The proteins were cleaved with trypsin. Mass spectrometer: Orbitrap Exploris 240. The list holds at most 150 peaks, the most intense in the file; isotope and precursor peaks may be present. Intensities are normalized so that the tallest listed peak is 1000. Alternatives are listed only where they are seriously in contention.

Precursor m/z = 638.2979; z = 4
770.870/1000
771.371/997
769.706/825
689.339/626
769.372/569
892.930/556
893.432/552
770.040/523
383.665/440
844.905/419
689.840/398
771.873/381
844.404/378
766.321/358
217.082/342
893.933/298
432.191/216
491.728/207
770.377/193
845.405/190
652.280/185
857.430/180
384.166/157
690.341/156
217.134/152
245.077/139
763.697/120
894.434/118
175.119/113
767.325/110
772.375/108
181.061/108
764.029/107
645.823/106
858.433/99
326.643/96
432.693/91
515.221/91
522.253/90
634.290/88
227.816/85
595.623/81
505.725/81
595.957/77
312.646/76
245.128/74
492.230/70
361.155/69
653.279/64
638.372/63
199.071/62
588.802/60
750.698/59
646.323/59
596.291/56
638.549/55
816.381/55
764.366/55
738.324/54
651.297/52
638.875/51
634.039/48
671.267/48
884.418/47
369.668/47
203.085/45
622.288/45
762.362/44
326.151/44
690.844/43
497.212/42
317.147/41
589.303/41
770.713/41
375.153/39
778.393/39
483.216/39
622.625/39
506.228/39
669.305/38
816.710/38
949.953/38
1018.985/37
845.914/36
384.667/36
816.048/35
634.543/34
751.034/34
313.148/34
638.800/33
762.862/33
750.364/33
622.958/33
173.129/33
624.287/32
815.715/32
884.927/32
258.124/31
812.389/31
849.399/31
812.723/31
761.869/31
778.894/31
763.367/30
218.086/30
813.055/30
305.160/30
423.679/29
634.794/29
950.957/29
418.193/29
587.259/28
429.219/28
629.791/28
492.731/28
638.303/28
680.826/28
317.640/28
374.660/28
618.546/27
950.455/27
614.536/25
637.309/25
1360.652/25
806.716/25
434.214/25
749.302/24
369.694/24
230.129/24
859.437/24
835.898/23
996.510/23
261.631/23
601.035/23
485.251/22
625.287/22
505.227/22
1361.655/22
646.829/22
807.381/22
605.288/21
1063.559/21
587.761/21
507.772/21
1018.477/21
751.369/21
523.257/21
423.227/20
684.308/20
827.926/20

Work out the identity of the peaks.
175.12 y1, 485.25 y3, 857.43 y6, 429.22 y6++, 588.80 y8++, 645.82 y9++, 689.34 y10++, 770.87 y11++, 844.40 y12++, 892.93 y13++, 595.62 y13+++, 949.95 y14++, 1018.48 y15++, 750.36 y17+++, 769.37 y18+++, 812.39 y19+++, 245.08 b2, 515.22 b5, 652.28 b6, 326.64 b6++, 766.32 b7, 383.67 b7++, 432.19 b8++, 505.73 b9++, 587.26 b10++, 305.16 y2-NH3, 996.51 y7-NH3, 1360.65 y10-NH3, 680.83 y10-NH3++, 761.87 y11-H2O++, 762.36 y11-NH3++, 835.90 y12-NH3++, 884.42 y13-NH3++, 497.21 b5-H2O, 317.64 b6-H2O++, 749.30 b7-NH3, 374.66 b7-H2O++, 375.15 b7-NH3++, 423.68 b8-NH3++, 217.08 a2, 624.29 a6, 738.32 a7, 634.04 prec-NH3++++, 217.13 PF-CO internal, 245.13 PF internal, 434.21 NYR internal, 218.09 a2 iso1, 384.17 b7++ iso1, 384.67 b7++ iso2, 432.69 b8++ iso1, 506.23 b9++ iso1, 587.76 b10++ iso1, 589.30 y8++ iso1, 595.96 y13+++ iso1, 596.29 y13+++ iso2, 625.29 a6 iso1, 634.29 prec-NH3++++ iso1, 634.54 prec-NH3++++ iso2, 634.79 prec-NH3++++ iso3, 646.32 y9++ iso1, 646.83 y9++ iso2, 653.28 b6 iso1, 689.84 y10++ iso1, 690.34 y10++ iso2, 690.84 y10++ iso3, 750.70 y17+++ iso1, 751.03 y17+++ iso2, 751.37 y17+++ iso3, 762.86 y11-NH3++ iso1, 763.37 y11-NH3++ iso2, 767.33 b7 iso1, 769.71 y18+++ iso1, 770.04 y18+++ iso2, 770.38 y18+++ iso3, 771.37 y11++ iso1, 771.87 y11++ iso2, 772.38 y11++ iso3, 812.72 y19+++ iso1, 813.06 y19+++ iso2, 844.91 y12++ iso1, 845.41 y12++ iso2, 845.91 y12++ iso3, 858.43 y6 iso1, 859.44 y6 iso2, 884.93 y13-NH3++ iso1, 893.43 y13++ iso1, 893.93 y13++ iso2, 894.43 y13++ iso3, 950.46 y14++ iso1, 950.96 y14++ iso2, 1018.99 y15++ iso1, 1361.66 y10-NH3 iso1

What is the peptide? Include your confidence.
{"DEGGRHNPFYSNYRPQFYFR": 0.99}

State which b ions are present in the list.
b2, b5, b6, b7, b8, b9 and b10.

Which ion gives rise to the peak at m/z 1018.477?
The peak at m/z 1018.477 is assigned to y15++, which represents the last 15 residues (HNPFYSNYRPQFYFR), charge 2+.

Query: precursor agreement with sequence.
The error is 0.0 ppm relative to the theoretical m/z of 638.2979.